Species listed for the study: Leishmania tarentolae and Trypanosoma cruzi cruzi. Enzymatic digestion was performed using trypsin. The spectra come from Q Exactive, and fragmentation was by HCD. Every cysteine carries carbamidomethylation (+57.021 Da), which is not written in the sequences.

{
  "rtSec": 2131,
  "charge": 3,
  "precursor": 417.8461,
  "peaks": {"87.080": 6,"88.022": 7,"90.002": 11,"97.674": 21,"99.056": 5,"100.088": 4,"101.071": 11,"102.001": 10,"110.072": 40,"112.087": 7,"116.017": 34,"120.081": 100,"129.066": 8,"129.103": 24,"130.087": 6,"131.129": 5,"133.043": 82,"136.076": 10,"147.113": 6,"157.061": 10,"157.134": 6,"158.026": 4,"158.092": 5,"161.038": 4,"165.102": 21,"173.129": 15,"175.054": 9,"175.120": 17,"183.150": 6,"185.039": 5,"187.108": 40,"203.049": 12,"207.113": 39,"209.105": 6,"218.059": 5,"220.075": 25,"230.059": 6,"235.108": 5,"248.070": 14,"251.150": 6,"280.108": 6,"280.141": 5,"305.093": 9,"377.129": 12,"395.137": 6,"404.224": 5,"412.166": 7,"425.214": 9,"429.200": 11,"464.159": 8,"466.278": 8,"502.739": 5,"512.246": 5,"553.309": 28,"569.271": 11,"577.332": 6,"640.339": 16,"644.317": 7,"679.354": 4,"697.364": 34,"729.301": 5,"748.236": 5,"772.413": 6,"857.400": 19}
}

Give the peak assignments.
147.113 y1 +K
466.278 y3 +YR
553.309 y4 +S
640.339 y5 +S
697.364 y6 +G
857.400 y7 +C
429.200 y7++
502.739 y8++ +F
248.070 b2 +CS
395.137 b3 +F
129.103 y1-H2O
130.087 y1-NH3
679.354 y6-H2O
230.059 b2-H2O
377.129 b3-H2O
133.043 a1
220.075 a2
412.166 precursor-NH3+++
207.113 int SF-CO
218.059 int CG
235.108 int SF
305.093 int CGS
112.087 imm. R-NH3
120.081 imm. F
136.076 imm. Y

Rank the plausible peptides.
CSFCGSSYRK (high)

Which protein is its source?
Treble clef zinc finger domain-containing protein (LtaPh_1803400, A0A640KEX0, Leishmania tarentolae), residues 98 to 107; it is shared, with other genes numbering 3.

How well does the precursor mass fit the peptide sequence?
Error in ppm: -0.6 (calculated m/z 417.8464).

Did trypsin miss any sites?
1 skipped, after R9.

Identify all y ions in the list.
y1, y3, y4, y5, y6, y7 and y8.